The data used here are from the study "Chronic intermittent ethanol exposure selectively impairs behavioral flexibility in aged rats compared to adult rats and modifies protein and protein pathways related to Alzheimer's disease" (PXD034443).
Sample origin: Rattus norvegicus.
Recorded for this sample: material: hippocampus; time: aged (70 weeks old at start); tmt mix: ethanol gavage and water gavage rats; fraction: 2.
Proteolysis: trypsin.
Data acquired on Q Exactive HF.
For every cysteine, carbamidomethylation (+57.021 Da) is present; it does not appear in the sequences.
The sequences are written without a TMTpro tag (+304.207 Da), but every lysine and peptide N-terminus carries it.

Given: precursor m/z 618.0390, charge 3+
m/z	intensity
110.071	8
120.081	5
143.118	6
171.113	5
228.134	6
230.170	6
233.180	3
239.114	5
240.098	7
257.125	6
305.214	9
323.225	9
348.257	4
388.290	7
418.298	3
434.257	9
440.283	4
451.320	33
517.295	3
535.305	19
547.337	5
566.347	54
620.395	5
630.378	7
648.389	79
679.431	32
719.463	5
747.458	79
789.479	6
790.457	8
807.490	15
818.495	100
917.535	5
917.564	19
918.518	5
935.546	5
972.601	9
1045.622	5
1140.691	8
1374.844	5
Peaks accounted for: y1 +K = 451.320; y2 +D = 566.347; y3 +L = 679.431; y4 +Q = 807.490; y5 +Q = 935.546; b1 +E = 434.257; b2 +T = 535.305; b3 +L = 648.389; b4 +V = 747.458; b5 +A = 818.495; b6 +V = 917.564; b7 +Q = 1045.622; y4-H2O = 789.479; y4-NH3 = 790.457; y5-H2O = 917.535; y5-NH3 = 918.518; b2-H2O = 517.295; b3-H2O = 630.378; a3 = 620.395; a4 = 719.463; internal VA-CO = 143.118; internal VA = 171.113; internal VQ = 228.134; internal QQ = 257.125; whole tag = 305.214
Possible peptides: {"ETLVAVQQLDK": "almost certain"}
Molecular formula: C70[13C]14H144N16[15N]4O25; Precursor mass error: -0.6 ppm; Explained intensity: 86%; Bond coverage: 10 of 10; Observed mass: 1851.095 Da; Order taken from the database: none